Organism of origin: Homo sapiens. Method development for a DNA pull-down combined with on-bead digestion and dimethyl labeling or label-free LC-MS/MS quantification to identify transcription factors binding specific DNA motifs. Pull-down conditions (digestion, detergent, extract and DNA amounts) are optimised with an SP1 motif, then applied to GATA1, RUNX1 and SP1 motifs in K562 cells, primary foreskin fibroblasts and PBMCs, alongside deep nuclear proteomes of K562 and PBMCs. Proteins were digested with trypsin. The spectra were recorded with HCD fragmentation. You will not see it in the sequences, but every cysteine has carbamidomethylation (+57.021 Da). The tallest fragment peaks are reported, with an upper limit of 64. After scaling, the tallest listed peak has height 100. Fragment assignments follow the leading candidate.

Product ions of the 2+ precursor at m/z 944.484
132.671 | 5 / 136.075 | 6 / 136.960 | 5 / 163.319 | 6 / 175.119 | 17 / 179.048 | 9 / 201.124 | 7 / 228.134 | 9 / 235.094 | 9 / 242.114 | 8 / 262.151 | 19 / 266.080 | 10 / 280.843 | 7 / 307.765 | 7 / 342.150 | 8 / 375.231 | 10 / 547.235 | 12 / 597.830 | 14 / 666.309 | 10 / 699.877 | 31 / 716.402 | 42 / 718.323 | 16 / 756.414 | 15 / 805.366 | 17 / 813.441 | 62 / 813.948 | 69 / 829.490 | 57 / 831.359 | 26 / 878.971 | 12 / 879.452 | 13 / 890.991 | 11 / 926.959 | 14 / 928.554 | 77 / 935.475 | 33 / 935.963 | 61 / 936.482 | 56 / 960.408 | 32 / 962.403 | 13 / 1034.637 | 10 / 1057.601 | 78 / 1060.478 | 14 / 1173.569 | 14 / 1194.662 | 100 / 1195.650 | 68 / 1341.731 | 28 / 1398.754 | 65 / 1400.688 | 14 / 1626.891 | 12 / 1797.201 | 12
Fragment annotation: y1 at 175.119, y2 at 262.151, y3 at 375.231, y6 at 716.402, y7 at 829.490, y8 at 928.554, y9 at 1057.601, y10 at 1194.662, y10(2+) at 597.830, y11 at 1341.731, y12 at 1398.754, y12(2+) at 699.877, y13(2+) at 756.414, y15(2+) at 813.441, y16(2+) at 878.971, b6 at 547.235, b8 at 831.359, b9 at 960.408, a2 at 235.094, p-18(2+) at 935.475, p-17(2+) at 935.963, int IS at 201.124, int LN at 228.134, y15(2+) M+1 at 813.948
Putative peptide: MMGGLGFHEVLNNLISR
Confidence: very strong, 99%
Formula: C82H134N24O23S2; Theoretical neutral mass: 1886.9495 Da; Share of listed intensity explained: 71%; From protein: Serine-protein kinase ATM (ATM, Q13315); Precursor neutral mass: 1886.953 Da